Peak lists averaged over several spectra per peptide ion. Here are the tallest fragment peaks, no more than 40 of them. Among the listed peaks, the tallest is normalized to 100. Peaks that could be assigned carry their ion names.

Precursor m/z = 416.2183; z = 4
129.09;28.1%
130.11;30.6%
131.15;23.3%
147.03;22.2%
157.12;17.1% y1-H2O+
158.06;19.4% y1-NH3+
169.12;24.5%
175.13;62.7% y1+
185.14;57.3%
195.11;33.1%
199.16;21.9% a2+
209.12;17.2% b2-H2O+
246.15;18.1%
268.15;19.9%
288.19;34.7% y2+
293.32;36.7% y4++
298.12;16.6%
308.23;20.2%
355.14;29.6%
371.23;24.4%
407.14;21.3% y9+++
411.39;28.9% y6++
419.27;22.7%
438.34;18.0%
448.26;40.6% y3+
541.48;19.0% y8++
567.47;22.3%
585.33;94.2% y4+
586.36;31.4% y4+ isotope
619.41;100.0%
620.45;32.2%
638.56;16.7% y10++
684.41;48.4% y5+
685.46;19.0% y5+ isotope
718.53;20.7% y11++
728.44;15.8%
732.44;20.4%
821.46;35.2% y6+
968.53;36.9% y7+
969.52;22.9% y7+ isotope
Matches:
- LLC[Carbamidomethyl]GHLFHVHC[Carbamidomethyl]LR (confidence 99%)
Modifications: carbamidomethylation on C3 and carbamidomethylation on C11
Chemical formula: C74H116N24O16S2
Bond coverage: 11 of 12
Residues whose order the peaks leave open: none

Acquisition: The sample analysed here came from Zea mays. Ions fragmented via HCD. Fragment masses are of low resolution, good to about 0.5 m/z.